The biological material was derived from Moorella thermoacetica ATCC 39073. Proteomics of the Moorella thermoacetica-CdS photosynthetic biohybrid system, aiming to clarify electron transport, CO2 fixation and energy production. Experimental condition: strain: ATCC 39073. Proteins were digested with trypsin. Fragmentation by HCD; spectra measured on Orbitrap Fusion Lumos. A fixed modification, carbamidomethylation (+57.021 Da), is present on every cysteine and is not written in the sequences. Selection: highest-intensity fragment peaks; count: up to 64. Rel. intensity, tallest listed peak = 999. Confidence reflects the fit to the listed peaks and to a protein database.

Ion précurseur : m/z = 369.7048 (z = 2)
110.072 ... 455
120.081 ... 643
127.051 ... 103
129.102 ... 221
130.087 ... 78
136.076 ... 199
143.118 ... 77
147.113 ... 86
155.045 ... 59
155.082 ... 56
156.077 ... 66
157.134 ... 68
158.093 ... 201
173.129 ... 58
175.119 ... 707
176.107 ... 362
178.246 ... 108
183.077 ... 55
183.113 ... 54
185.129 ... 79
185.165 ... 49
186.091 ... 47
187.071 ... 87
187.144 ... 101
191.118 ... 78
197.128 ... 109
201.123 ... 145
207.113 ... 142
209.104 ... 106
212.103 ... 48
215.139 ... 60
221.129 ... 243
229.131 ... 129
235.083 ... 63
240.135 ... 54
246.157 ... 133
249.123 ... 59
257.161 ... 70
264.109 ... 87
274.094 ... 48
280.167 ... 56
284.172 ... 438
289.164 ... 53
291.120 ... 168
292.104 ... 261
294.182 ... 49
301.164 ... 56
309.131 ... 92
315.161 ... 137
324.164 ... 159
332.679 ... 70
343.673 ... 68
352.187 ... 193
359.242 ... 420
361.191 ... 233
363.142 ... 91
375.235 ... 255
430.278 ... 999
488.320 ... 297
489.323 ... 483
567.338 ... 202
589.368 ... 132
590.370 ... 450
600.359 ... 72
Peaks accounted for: 175.119 y_1; 246.157 y_2; 359.242 y_3; 430.278 y_4; 567.338 y_5; 284.172 y_5++; 309.131 b_3; 158.093 y_1-NH3; 229.131 y_2-NH3; 332.679 y_6-NH3++; 155.045 b_2-NH3; 291.120 b_3-H2O; 292.104 b_3-NH3; 363.142 b_4-NH3; 361.191 parent-NH3++; 157.134 int(AL-CO); 185.129 int(AL); 209.104 int(HA); 110.072 immonium H
Putative IDs: {"GNHALAR": "99%"}
Modifications: none; Molecular formula: C30H51N13O9; Explained intensity: 45%; Bond coverage: 5 of 6; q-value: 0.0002; Precursor neutral mass: 737.395 Da